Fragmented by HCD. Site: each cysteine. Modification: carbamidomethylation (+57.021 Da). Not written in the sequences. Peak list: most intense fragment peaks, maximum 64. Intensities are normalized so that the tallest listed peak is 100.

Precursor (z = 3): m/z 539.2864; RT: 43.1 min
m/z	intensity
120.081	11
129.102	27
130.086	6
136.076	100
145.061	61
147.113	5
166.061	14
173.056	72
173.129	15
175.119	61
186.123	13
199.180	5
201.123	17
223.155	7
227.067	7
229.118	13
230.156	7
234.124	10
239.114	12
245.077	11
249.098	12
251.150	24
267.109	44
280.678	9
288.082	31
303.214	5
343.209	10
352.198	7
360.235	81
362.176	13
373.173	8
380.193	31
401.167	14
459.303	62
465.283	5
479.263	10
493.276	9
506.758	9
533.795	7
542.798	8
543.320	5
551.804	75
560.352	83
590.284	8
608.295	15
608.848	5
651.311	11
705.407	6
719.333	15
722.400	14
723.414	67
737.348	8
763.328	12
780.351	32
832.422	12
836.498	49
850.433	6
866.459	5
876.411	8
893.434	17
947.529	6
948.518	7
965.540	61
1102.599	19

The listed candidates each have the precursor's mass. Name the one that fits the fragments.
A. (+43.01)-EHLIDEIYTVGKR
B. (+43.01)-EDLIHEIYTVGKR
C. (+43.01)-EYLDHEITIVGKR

Choose B, (+43.01)-EDLIHEIYTVGKR. Matches among the b and y ions: 15 for A, 19 for B and 7 for C.

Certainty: 99%
Labelled peaks: 175.119 is y1+, 303.214 is y2+, 360.235 is y3+, 459.303 is y4+, 230.156 is y4++, 560.352 is y5+, 280.678 is y5++, 723.414 is y6+, 836.498 is y7+, 965.540 is y8+, 1102.599 is y9+, 551.804 is y9++, 722.400 is y12++, 173.056 is b1+, 288.082 is b2+, 401.167 is b3+, 651.311 is b5+, 780.351 is b6+, 893.434 is b7+, 343.209 is y3-NH3+, 543.320 is y5-NH3+, 705.407 is y6-H2O+, 947.529 is y8-H2O+, 948.518 is y8-NH3+, 542.798 is y9-H2O++, 145.061 is a1+, 373.173 is a3+, 173.129 is internal-TV-CO, 186.123 is internal-GK, 201.123 is internal-TV, 223.155 is internal-IH-CO, 229.118 is internal-DL, 239.114 is internal-HE-CO, 249.098 is internal-HE-H2O, 251.150 is internal-IH, 267.109 is internal-HE, 380.193 is internal-IHE, 479.263 is internal-DLIH, 493.276 is internal-LIHE, 136.076 is Y immonium